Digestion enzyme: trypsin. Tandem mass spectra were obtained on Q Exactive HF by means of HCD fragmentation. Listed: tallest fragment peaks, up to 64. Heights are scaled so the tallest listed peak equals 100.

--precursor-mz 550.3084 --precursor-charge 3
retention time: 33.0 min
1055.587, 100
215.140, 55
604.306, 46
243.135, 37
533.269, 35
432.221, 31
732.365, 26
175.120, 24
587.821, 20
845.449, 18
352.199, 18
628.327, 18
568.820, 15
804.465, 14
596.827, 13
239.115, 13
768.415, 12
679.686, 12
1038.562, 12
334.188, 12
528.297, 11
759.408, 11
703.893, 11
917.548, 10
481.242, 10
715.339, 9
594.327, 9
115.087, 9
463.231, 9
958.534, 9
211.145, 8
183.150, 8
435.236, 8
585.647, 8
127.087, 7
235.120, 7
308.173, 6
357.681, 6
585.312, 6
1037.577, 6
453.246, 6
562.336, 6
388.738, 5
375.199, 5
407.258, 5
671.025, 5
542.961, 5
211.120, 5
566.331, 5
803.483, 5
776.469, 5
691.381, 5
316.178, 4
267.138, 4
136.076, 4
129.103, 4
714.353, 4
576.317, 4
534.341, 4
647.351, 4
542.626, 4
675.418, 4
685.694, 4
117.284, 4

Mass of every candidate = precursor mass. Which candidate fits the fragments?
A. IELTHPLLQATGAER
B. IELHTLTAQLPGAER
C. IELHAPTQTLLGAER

Answer: A
Matching b and y ions: 20 for A, 10 for B and 7 for C.

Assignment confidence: 0.99
Peak annotations: 175.120 -> y1 | 183.150 -> int(PL-CO) | 211.120 -> int(TH-CO) | 211.145 -> int(PL) | 215.140 -> a2 | 235.120 -> int(HP) | 239.115 -> int(TH) | 243.135 -> b2 | 267.138 -> y5²⁺ | 334.188 -> int(LTH-H2O) | 352.199 -> int(LTH) | 357.681 -> y7-H2O²⁺ | 375.199 -> y3 | 432.221 -> y4 | 481.242 -> int(ELTH) | 528.297 -> y10²⁺ | 533.269 -> y5 | 566.331 -> a5 | 576.317 -> b5-H2O | 587.821 -> y11-H2O²⁺ | 594.327 -> b5 | 596.827 -> y11²⁺ | 604.306 -> y6 | 647.351 -> y12²⁺ | 691.381 -> b6 | 703.893 -> y13²⁺ | 714.353 -> y7-H2O | 715.339 -> y7-NH3 | 732.365 -> y7 | 759.408 -> y14-H2O²⁺ | 768.415 -> y14²⁺ | 776.469 -> a7 | 804.465 -> b7 | 845.449 -> y8 | 917.548 -> b8 | 958.534 -> y9 | 1037.577 -> y10-H2O | 1038.562 -> y10-NH3 | 1055.587 -> y10